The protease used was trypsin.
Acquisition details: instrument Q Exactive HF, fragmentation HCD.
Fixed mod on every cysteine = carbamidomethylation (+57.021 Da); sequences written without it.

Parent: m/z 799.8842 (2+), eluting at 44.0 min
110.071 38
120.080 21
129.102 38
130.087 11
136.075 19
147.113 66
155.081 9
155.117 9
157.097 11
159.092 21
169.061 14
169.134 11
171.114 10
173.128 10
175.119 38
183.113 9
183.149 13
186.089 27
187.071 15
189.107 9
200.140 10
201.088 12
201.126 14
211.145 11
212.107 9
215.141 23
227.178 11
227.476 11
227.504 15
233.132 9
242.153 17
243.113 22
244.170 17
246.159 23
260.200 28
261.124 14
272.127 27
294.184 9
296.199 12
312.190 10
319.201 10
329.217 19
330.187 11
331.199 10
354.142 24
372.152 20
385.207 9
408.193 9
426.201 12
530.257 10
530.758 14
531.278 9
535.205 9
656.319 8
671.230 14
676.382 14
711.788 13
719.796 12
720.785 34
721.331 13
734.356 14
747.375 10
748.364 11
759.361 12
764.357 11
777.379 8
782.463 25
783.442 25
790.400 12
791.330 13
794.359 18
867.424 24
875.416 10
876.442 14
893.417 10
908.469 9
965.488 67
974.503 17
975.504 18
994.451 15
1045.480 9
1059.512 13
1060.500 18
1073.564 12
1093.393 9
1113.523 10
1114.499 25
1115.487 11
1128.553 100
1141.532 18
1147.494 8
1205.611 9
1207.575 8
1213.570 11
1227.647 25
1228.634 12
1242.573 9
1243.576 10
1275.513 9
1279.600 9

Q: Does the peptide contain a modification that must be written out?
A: No.

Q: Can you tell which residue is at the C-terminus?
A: R, that is, arginine.

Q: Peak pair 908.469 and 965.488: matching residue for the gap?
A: The gap comes to 57.019. The residue that fits is glycine (G), residue mass 57.021.

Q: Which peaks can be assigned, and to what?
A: y10 (1128.553) | y9 (965.488) | y1 (175.119) | b4-18 (354.142) | b4 (372.152) | Y immonium (136.075) | b2 (187.071) | y6 (676.382) | b2-18 (169.061) | y7-17 (790.400) | y8 (908.469)

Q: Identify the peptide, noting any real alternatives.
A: EGGQVYGTMSGMLIR, probability 99%